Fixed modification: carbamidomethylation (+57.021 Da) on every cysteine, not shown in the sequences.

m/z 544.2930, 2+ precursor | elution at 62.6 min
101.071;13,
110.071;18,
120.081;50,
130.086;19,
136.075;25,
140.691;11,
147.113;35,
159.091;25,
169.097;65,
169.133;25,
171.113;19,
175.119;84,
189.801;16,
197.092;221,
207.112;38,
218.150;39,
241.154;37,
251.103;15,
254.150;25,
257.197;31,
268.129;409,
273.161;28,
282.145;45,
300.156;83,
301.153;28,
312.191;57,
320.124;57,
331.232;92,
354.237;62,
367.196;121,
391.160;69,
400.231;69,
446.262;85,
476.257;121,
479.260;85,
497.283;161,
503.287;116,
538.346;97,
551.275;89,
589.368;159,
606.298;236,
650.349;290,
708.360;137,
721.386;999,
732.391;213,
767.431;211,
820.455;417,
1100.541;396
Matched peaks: y1 at 147.113, y2 at 218.150, y3 at 331.232, y4 at 446.262, y5 at 503.287, y6 at 650.349, y7 at 721.386, y8 at 820.455, b2 at 197.092, b3 at 268.129, b4 at 367.196, y1-NH3 at 130.086, a2 at 169.097, int(AV) at 171.113, int(DIA) at 300.156, int(FGD) at 320.124, int(AFGD) at 391.160, F immonium at 120.081
Interpretation: [Formyl]-PAAVAFGDIAK (90%)
Intensity explained: 55%
Bond coverage: 9 of 10
Neutral mass: 1086.571 Da

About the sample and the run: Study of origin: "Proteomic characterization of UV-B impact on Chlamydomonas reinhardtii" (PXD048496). Sampled organism(s): Chlamydomonas reinhardtii. Sample conditions: material: cells, membrane-enriched pellet; treatment: UV-B; time: 16 h; medium: High Salt Medium. The sample was digested using trypsin. Acquisition was done on Q Exactive HF.